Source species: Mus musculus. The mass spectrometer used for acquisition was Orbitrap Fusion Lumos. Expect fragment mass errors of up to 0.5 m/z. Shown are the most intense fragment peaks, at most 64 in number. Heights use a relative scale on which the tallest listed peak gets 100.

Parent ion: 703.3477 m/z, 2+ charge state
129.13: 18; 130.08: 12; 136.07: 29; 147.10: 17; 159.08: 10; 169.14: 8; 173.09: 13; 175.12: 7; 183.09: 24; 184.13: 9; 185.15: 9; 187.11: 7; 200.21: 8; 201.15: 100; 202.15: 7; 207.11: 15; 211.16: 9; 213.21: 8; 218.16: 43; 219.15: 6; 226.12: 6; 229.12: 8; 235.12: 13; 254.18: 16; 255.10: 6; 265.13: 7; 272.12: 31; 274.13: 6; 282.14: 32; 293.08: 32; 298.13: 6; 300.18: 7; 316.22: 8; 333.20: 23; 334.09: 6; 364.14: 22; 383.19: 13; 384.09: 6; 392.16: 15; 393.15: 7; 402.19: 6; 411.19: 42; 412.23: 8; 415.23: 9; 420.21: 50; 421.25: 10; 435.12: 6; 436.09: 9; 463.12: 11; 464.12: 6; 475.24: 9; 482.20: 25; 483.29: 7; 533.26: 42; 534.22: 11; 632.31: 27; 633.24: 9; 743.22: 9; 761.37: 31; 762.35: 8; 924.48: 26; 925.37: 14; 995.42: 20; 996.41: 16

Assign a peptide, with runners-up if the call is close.
(-nh3)-QVAEAYEVLSDAK
ID confidence: secure, 99%

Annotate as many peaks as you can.
129.13	y(1)-H2O+
136.07	Imm-Y
147.10	y(1)+
183.09	a(2)+
200.21	y(2)-H2O+
201.15	y(2)-NH3+
211.16	b(2)+
218.16	y(2)+
254.18	a(3)+
265.13	b(3)-NH3+
282.14	b(3)+
333.20	y(3)+
383.19	a(4)+
402.19	y(4)-H2O+
411.19	b(4)+
412.23	b(4)+ isotope
420.21	y(4)+
421.25	y(4)+ isotope
482.20	b(5)+
483.29	b(5)+ isotope
533.26	y(5)+
534.22	y(5)+ isotope
632.31	y(6)+
633.24	y(6)+ isotope
761.37	y(7)+
762.35	y(7)+ isotope
924.48	y(8)+
925.37	y(8)+ isotope
995.42	y(9)+

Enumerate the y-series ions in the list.
y1, y2, y3, y4, y5, y6, y7, y8 and y9.

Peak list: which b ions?
b2, b3, b4 and b5.